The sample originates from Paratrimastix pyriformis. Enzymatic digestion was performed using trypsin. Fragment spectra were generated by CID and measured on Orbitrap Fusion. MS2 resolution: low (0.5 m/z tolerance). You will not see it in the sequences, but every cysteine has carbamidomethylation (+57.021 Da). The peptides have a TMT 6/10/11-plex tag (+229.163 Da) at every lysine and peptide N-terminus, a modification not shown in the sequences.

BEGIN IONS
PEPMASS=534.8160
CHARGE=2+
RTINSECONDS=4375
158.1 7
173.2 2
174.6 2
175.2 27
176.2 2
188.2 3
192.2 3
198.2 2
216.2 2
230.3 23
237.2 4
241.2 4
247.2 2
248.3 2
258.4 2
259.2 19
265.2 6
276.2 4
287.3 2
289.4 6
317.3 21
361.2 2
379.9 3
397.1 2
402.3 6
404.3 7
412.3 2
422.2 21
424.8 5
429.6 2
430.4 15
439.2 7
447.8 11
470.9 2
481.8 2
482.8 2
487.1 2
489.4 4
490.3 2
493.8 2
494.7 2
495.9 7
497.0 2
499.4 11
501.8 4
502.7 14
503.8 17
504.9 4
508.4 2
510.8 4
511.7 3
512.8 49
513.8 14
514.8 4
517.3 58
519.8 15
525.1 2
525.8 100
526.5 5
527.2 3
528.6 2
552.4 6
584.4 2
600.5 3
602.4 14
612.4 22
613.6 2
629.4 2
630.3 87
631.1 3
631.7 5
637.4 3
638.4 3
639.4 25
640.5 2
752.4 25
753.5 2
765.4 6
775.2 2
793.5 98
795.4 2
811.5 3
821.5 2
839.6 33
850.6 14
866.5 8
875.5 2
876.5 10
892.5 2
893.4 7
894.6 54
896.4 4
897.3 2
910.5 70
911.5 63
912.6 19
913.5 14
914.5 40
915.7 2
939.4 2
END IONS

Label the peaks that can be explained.
mz,ion
175.2,y1 +R
276.2,y2 +T
439.2,y3 +Y
552.4,y4 +I
639.4,y5 +S
752.4,y6 +L
317.3,b1 +S
430.4,b2 +L
517.3,b3 +S
630.3,b4 +I
793.5,b5 +Y
894.6,b6 +T
158.1,y1-NH3
259.2,y2-NH3
422.2,y3-NH3
412.3,b2-H2O
499.4,b3-H2O
612.4,b4-H2O
876.5,b6-H2O
402.3,a2
489.4,a3
602.4,a4
525.8,p-H2O^2+
613.6,b4-H2O iso1
640.5,y5 iso1
753.5,y6 iso1

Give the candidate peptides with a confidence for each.
#1 SLSIYTR: 99%

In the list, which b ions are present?
b1, b2, b3, b4, b5 and b6.